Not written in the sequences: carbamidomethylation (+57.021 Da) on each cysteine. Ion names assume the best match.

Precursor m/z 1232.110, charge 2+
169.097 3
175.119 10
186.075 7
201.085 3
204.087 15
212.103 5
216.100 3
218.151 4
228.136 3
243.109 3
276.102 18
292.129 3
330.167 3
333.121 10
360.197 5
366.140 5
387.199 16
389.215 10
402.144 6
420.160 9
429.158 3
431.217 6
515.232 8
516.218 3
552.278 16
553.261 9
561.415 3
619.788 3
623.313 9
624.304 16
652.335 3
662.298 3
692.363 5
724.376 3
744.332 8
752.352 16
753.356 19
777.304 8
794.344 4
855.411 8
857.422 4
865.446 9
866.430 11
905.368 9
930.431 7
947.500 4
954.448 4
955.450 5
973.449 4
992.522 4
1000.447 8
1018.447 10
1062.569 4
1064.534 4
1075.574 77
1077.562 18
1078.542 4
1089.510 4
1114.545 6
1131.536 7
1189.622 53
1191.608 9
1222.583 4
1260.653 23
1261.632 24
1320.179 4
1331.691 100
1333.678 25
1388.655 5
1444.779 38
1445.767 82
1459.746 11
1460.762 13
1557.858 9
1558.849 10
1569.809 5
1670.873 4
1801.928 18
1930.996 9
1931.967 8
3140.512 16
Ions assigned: 201.085 [int(EA)], 212.103 [b2-CH4SO], 218.151 [y2], 243.109 [int(GNA)], 276.102 [b2], 292.129 [int(AYG)], 330.167 [int(SLE)], 333.121 [b3], 389.215 [y4], 402.144 [b4-H2O], 420.160 [b4], 515.232 [b5-H2O], 516.218 [b5-NH3], 552.278 [y5], 623.313 [y6], 752.352 [y7], 753.356 [y7 isotope], 777.304 [b7], 865.446 [y8], 905.368 [b8], 954.448 [b9-CH4SO], 955.450 [b9-CH4SO isotope], 1000.447 [b9-H2O], 1018.447 [b9], 1075.574 [y10], 1131.536 [b10], 1189.622 [y11], 1260.653 [y12], 1331.691 [y13], 1444.779 [y14], 1557.858 [y15], 1558.849 [y15 isotope]
Candidate: M[Oxidation]QGSLEDQIIAANPLLEAYGNAK as its M+1 isotope
Reliability: less likely, 30%
Neutral mass: 2462.205 Da (M+1 peak)

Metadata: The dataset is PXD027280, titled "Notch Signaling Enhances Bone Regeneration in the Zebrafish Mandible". Sample organism: Danio rerio. Conditions of this sample: material: regenerating mandible tissue. Protein digestion was performed with trypsin. Run on Q Exactive HF. Fragment m/z values are singly charged equivalents where a charge could be assigned, and as recorded otherwise.